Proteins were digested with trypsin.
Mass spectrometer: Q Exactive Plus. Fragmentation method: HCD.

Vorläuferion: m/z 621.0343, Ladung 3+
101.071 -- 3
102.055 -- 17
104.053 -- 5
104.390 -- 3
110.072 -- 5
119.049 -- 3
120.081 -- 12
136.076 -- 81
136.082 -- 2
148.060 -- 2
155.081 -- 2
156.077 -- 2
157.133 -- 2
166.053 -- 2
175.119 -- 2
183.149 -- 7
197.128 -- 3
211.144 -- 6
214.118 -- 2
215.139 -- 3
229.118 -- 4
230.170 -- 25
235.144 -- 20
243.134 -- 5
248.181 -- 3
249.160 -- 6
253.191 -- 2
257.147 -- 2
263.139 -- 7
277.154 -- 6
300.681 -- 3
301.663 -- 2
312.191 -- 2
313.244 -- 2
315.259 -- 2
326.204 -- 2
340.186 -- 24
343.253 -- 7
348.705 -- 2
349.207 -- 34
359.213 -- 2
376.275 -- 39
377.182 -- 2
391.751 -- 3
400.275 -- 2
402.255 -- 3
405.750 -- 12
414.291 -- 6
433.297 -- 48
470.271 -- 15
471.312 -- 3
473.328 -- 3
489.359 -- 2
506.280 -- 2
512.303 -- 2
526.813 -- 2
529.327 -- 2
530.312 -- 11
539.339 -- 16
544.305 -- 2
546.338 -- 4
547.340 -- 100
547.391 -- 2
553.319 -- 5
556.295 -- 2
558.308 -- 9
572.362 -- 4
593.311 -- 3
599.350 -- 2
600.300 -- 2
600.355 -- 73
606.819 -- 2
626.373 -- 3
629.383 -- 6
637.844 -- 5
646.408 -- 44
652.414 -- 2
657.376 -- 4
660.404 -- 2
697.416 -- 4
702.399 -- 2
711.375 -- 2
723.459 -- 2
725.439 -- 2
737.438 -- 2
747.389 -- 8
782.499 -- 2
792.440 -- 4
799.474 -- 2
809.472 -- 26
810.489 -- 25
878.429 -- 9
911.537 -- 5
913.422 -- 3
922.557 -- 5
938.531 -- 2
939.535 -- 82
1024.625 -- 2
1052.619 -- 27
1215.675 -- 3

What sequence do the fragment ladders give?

The precursor ion (m/z 621.0343, charge 3+) has a neutral mass of 1860.081 Da.

y series, C-terminal residue first, counted from water plus a proton (19.018):
y1 376.275: +357.257 = K(+229.16)
y2 433.297: +57.022 = G
y3 547.340: +114.043 = N
y4 646.408: +99.068 = V
y5 809.472: +163.064 = Y
y6 922.557: +113.085 = L/I
Remaining mass between the last y ion and MH+: 938.53 = an unread stretch

b ladder, read from the N-terminal end, beginning with a proton (1.007):
b1 343.253: +342.246 = L/I with the terminal +229.16
b2 414.291: +71.038 = A
b3 471.312: +57.021 = G
b4 600.355: +129.043 = E
b6 810.489: +210.134 = a gap consistent with L/I + P
b7 939.535: +129.046 = E
b8 1052.619: +113.084 = L/I
b9 1215.675: +163.056 = Y

The steps fix [TMT6plex]-LAGE(210.134 Da)ELYVNGK[TMT6plex], where a mass stands for residues that they leave open. Leu and Ile weigh the same, so both are written L.

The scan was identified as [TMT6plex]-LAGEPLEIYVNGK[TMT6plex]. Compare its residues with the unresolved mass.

PL accounts for the 210.134 gap (calc. 210.137).
The peptide's calculated mass is 1860.076 Da.

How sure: 99%
Identified fragments: 102.055 is imm(E), 136.076 is imm(Y), 183.149 is int PL-CO, 211.144 is int PL, 214.118 is int VN, 215.139 is int LE-CO, 230.170 is whole tag, 235.144 is int YV-CO, 243.134 is int LE, 249.160 is int IY-CO, 263.139 is int YV, 277.154 is int IY, 315.259 is a1, 340.186 is int EPL, 343.253 is b1, 376.275 is y1, 377.182 is int YVN, 414.291 is b2, 433.297 is y2, 471.312 is b3, 529.327 is y3-H2O, 530.312 is y3-NH3, 547.340 is y3, 572.362 is a4, 600.355 is b4, 629.383 is y4-NH3, 646.408 is y4, 782.499 is a6, 792.440 is y5-NH3, 809.472 is y5, 810.489 is b6, 911.537 is a7, 922.557 is y6, 939.535 is b7, 1024.625 is a8, 1052.619 is b8, 1215.675 is b9